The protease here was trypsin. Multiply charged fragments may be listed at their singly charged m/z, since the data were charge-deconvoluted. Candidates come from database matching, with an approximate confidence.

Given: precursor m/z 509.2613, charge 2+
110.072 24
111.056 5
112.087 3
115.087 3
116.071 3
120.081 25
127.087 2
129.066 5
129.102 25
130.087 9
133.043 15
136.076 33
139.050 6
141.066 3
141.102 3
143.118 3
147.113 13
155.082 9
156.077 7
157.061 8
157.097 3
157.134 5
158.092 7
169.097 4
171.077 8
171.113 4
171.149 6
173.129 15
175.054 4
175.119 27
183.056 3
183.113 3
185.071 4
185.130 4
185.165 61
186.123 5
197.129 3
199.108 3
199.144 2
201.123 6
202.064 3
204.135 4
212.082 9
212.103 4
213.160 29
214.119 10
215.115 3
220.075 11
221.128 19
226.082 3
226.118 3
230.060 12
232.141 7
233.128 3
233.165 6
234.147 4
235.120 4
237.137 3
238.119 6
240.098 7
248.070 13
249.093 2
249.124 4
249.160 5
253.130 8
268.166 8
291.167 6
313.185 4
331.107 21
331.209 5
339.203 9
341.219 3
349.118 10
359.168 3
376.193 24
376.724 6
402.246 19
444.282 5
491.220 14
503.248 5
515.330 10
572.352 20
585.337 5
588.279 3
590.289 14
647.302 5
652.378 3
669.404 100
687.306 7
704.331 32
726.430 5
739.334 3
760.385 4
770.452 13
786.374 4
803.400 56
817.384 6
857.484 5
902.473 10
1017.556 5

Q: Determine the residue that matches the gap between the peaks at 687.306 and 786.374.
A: The two peaks differ by 99.068; this matches valine (V), residue mass 99.068.

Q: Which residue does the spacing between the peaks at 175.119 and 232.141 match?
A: The distance between the peaks is 57.022, which fits the residue mass of glycine (G), 57.021.

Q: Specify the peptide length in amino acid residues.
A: Length: 10 residues.

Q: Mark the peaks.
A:
| m/z | ion |
|---|---|
| 112.087 | imm(R-NH3) |
| 133.043 | a1 |
| 158.092 | y1-NH3 |
| 175.119 | y1 |
| 215.115 | y2-NH3 |
| 220.075 | a2 |
| 230.060 | b2-H2O |
| 232.141 | y2 |
| 248.070 | b2 |
| 268.166 | int PGI |
| 331.107 | b3-H2O |
| 331.209 | y3 |
| 339.203 | int PGIA |
| 341.219 | int GIAV |
| 349.118 | b3 |
| 376.724 | y8-H2O++ |
| 402.246 | y4 |
| 515.330 | y5 |
| 572.352 | y6 |
| 652.378 | y7-NH3 |
| 669.404 | y7 |
| 687.306 | b7 |
| 770.452 | y8 |
| 786.374 | b8 |
| 857.484 | y9 |

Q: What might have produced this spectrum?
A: C(cam)STPGIAVGR, probability 0.99